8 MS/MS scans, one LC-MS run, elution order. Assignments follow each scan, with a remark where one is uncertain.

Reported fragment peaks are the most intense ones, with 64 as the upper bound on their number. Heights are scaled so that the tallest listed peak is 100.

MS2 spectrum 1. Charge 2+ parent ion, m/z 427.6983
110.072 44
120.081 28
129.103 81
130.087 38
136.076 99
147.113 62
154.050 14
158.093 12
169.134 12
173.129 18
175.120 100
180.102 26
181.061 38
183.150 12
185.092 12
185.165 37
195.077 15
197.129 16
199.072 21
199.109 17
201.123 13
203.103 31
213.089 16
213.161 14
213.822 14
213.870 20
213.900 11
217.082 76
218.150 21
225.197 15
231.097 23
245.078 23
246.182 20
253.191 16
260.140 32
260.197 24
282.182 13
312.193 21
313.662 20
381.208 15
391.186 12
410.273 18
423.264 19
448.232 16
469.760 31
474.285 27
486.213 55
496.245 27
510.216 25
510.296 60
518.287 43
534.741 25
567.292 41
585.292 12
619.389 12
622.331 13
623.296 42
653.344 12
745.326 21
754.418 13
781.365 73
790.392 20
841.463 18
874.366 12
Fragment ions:
129.103	y_1-H2O
147.113	y_1
130.087	y_1-NH3
120.081	imm F
496.245	y_4
381.208	y_3
Proposed sequence: DGSVDFSK
Chance of being right: 90%
Modified residues: none
Calculated mass: 853.3818 Da
Cleavages seen: 3 of 7
Protein's organism: Danio rerio

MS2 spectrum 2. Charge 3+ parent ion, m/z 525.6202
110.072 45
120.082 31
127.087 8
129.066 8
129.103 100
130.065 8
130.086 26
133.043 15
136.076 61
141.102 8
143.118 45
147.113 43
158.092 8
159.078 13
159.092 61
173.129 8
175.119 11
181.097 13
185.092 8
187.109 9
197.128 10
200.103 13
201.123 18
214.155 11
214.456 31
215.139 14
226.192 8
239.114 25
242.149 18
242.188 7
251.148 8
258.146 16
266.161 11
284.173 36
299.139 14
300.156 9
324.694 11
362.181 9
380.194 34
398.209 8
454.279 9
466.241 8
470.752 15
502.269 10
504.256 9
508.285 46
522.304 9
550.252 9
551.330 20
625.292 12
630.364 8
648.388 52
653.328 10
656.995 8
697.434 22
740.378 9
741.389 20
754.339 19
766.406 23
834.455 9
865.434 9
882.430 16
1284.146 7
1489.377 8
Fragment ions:
129.103	y_1-H2O
159.092	imm W
648.388	y_6
110.072	imm H
147.113	y_1
130.086	y_1-NH3
741.389	b_7
551.330	y_5
324.694	y_6²⁺
454.279	y_4
834.455	y_7
504.256	b_9-NH3²⁺
141.102	b_3-H2O²⁺
242.188	b_2
Proposed sequence: LKGEQGQWPPHAVK
Chance of being right: 90%
Modified residues: none
Calculated mass: 1573.8365 Da
Cleavages seen: 6 of 13
Protein's organism: Danio rerio

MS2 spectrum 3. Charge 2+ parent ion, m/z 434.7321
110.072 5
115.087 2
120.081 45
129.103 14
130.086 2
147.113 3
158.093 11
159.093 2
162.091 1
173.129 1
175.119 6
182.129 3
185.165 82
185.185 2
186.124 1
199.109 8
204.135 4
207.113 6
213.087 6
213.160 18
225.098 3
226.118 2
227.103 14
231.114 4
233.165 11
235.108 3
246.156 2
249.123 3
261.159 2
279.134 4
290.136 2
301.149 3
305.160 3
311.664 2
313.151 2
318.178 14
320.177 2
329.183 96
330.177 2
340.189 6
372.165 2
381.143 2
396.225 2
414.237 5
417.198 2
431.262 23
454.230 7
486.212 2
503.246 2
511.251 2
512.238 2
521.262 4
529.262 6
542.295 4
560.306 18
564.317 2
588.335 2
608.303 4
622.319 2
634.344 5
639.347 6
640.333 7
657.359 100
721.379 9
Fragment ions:
120.081	imm F
233.165	a_2
608.303	y_5
279.134	y_2
261.159	b_2
330.177	b_3-H2O
Proposed sequence: FLSNKPY
Chance of being right: 90%
Modified residues: none
Calculated mass: 867.4491 Da
Cleavages seen: 2 of 6
Protein's organism: Danio rerio

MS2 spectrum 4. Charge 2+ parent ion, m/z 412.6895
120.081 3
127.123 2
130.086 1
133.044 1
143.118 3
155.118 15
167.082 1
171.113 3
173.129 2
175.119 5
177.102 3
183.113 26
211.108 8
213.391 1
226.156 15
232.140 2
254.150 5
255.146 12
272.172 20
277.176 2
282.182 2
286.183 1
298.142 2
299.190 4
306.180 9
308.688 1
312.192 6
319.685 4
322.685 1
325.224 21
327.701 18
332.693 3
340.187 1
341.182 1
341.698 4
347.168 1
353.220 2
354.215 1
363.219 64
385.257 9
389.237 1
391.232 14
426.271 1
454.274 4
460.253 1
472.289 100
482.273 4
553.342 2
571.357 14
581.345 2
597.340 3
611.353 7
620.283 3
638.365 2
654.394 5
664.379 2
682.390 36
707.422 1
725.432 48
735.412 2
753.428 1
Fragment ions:
175.119	y_1
620.283	y_5
120.081	imm F
177.102	a_2
232.140	y_2
347.168	y_3
460.253	y_4
133.044	imm C(cam)
Proposed sequence: GFC[Carbamidomethyl]IDGR
Chance of being right: 90%
Modified residues: carbamidomethylation on C3
Calculated mass: 823.3647 Da
Cleavages seen: 5 of 6
Protein's organism: Danio rerio

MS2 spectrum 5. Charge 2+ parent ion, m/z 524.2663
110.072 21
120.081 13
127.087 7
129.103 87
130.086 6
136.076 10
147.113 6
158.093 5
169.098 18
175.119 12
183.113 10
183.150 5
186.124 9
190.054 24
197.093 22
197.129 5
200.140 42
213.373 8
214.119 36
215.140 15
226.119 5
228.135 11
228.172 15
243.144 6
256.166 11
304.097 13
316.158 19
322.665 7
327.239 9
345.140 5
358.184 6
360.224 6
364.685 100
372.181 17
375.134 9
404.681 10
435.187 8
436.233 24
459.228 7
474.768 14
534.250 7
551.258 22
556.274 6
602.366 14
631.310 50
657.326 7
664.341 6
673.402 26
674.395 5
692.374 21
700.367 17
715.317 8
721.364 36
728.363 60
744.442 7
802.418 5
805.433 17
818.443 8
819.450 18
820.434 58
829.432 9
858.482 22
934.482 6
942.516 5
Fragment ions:
673.402	y_6
190.054	b_1
858.482	y_8
602.366	y_5
304.097	b_2
175.119	y_1
375.134	b_3
744.442	y_7
158.093	y_1-NH3
Proposed sequence: [Acetyl]-M[Oxidation]NAASLVQR
Chance of being right: 90%
Modified residues: acetylation on the N-terminus and oxidation on M1
Calculated mass: 1046.5179 Da
Cleavages seen: 5 of 8
Protein's organism: Danio rerio

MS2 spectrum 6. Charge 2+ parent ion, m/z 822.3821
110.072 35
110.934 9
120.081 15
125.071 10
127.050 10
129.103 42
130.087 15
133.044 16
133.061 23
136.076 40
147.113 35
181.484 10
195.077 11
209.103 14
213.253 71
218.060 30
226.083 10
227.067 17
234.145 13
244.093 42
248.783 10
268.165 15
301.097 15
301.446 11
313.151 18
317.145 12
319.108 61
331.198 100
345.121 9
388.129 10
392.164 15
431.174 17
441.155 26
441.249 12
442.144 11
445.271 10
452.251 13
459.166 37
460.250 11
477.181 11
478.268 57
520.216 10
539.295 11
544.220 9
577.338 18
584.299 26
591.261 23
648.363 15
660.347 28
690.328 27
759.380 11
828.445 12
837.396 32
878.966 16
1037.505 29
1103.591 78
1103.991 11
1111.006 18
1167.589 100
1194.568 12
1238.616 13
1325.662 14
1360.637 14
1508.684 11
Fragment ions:
331.198	y_3
1167.589	y_10
1103.591	y_10-CH4SO
319.108	b_3
478.268	y_4
129.103	y_1-H2O
459.166	b_5-H2O
147.113	y_1
218.060	b_2
690.328	internal PFM[Oxidation]QAV
584.299	y_10²⁺
591.261	internal PFM[Oxidation]QA
577.338	y_5
133.044	a_1
120.081	imm F
301.097	b_3-H2O
392.164	internal PFM[Oxidation]
130.087	y_1-NH3
1325.662	y_12
1238.616	y_11
234.145	y_2
317.145	internal GTSA
477.181	b_5
388.129	b_4-H2O
Proposed sequence: C[Carbamidomethyl]GTSAPFM[Oxidation]QAVFPSK
Chance of being right: 99%
Modified residues: carbamidomethylation on C1 and oxidation on M8
Calculated mass: 1642.7483 Da
Cleavages seen: 9 of 14
Protein's organism: Danio rerio

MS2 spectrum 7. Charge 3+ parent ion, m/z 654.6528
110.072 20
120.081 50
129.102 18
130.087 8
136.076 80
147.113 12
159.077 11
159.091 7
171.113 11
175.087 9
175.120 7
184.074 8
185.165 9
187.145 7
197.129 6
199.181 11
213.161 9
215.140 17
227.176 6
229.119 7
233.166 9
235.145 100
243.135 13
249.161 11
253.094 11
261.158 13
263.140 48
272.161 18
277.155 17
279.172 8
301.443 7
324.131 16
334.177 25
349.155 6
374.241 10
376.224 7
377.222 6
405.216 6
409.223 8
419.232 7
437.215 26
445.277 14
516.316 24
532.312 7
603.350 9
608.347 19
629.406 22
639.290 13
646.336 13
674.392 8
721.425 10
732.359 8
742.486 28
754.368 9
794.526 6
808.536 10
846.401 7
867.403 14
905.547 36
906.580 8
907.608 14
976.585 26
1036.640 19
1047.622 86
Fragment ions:
120.081	imm F
437.215	b_4
110.072	imm H
608.347	y_5
129.102	y_1-H2O
324.131	b_3
867.403	b_7
261.158	y_4²⁺
639.290	b_5
147.113	y_1
253.094	b_2
721.425	y_6
754.368	y_12-H2O²⁺
130.087	y_1-NH3
409.223	a_4
159.091	imm W
Proposed sequence: HDALW[Oxidation]IDMNEISNFIK
Chance of being right: 80%
Other possibilities: HDALWIDM[Oxidation]NEISNFIK (20%)
Protein's organism: Danio rerio
Looks chimeric with: YVAAYLLAALGGK/2 at m/z 655.38, with b_2 263.140, b_3 334.177, y_4 374.241, b_4 405.216, y_5 445.277, y_6 516.316, y_8 742.486, y_9 905.547, y_10 976.585, y_11 1047.622

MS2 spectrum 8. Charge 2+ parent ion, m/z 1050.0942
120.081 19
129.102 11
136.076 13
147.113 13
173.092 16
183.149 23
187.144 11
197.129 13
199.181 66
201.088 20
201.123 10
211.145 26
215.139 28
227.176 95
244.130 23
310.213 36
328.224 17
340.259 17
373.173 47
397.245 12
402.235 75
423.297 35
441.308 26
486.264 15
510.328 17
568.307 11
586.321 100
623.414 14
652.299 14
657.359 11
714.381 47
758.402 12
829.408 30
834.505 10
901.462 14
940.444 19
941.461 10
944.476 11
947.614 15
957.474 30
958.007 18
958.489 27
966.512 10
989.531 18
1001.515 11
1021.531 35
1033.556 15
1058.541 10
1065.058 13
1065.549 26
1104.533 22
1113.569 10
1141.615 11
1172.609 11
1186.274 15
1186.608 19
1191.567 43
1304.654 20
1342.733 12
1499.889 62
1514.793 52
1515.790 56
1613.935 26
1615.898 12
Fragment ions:
1499.889	y_13
373.173	b_4
1613.935	y_14
244.130	b_3
173.092	b_2
136.076	imm Y
147.113	y_1
129.102	y_1-H2O
834.505	y_7
Proposed sequence: TAAEINPNDLLLQALYLVK
Chance of being right: 90%
Modified residues: none
Calculated mass: 2098.1674 Da
Cleavages seen: 7 of 18
Protein's organism: Danio rerio

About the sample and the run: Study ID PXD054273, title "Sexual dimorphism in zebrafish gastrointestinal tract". The material is from Danio rerio. Recorded for this sample: material: gastrointestinal tract. Proteolysis was carried out with trypsin. The spectra come from Q Exactive HF, and fragmentation was by HCD.